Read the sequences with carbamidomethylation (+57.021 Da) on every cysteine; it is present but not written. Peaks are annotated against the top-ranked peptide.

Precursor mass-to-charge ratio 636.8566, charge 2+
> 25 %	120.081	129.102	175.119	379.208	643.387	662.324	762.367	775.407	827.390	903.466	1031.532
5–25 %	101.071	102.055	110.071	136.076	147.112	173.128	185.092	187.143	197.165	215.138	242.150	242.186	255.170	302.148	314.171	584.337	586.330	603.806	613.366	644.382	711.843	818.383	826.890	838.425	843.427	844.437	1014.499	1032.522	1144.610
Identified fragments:
mz,ion
175.12,y1
379.21,y3
662.32,y6
775.41,y7
903.47,y8
1031.53,y9
1144.61,y10
242.19,b2
1014.50,y9-NH3
101.07,immonium Q
120.08,immonium F
ID: KLQQLPADFGR
ID confidence: 0.99
Mods: none | Elemental formula: C57H93N17O16 | Observed mass: 1271.699 Da | Order taken from the database: P6-D8, F9-G10

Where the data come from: Organism: Homo sapiens. Experimental condition: run type: fraction series; strain: HCCLM3; material: cells; health: hepatocellular carcinoma; method: Q Exactive, data-dependent LC-MS/MS. The spectra were recorded with HCD fragmentation.